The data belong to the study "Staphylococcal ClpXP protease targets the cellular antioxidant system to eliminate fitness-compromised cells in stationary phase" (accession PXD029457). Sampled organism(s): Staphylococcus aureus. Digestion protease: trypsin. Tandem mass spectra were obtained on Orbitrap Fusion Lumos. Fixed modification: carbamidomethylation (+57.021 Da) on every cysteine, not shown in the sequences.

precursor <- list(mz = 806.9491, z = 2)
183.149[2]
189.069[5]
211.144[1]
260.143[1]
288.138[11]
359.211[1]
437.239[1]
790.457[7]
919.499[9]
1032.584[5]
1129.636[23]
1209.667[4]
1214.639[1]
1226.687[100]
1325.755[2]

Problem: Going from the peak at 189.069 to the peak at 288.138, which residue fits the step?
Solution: That is a gap of 99.069, so it matches valine (V) (residue mass 99.068).

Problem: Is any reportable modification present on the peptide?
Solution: No.

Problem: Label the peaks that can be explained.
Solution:
ion	m/z
PI-28 internal	183.149
b(2)	189.069
PI internal	211.144
a(3)	260.143
b(3)	288.138
PPIE internal	437.239
y(7)	790.457
y(8)	919.499
y(9)	1032.584
y(10)	1129.636
y(11)-17	1209.667
y(11)	1226.687
y(12)	1325.755

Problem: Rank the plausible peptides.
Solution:
- MGVVPPIEGFLQGLR [near certain, 99%]

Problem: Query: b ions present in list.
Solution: b2 and b3.

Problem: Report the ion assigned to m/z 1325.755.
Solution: Assignment for m/z 1325.755: y(12), i.e. the last 12 residues (VPPIEGFLQGLR), charge 1+.